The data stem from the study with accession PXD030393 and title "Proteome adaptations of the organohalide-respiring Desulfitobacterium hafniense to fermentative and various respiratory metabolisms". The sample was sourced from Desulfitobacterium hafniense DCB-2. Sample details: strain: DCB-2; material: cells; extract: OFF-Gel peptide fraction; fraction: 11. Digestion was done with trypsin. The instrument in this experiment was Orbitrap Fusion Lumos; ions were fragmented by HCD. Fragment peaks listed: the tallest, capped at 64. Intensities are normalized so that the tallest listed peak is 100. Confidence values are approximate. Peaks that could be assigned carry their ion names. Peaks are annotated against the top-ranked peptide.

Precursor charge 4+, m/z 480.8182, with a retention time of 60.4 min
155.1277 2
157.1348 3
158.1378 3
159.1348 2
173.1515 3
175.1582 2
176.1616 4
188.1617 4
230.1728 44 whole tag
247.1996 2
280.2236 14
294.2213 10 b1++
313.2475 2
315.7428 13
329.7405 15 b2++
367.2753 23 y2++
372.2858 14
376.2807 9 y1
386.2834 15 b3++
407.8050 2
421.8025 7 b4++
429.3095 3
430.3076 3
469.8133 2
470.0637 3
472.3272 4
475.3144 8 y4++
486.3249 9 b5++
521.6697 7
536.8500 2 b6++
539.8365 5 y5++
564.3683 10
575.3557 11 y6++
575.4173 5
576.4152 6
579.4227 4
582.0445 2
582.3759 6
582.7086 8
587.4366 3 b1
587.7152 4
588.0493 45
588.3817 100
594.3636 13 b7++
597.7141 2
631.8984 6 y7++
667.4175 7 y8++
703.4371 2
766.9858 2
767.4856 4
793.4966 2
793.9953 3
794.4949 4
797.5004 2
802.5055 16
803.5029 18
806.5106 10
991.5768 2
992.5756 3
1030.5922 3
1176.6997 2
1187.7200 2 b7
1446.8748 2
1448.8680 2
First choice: (tmt)-K(tmt)ALAETDK(tmt)K(tmt)
Match probability: 99%
Mods: a TMT 6/10/11-plex tag on the N-terminus, a TMT 6/10/11-plex tag on K1, a TMT 6/10/11-plex tag on K8 and a TMT 6/10/11-plex tag on K9
Formula: C75[13C]16H158N16[15N]4O23
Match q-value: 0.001
Protein match: Anaerobic ribonucleoside-triphosphate reductase (Dhaf_0351, B8G1P5)
Position in protein: 325-333
Taxon: Desulfitobacterium hafniense
Precursor neutral mass: 1919.244 Da
Order not shown by the fragments: none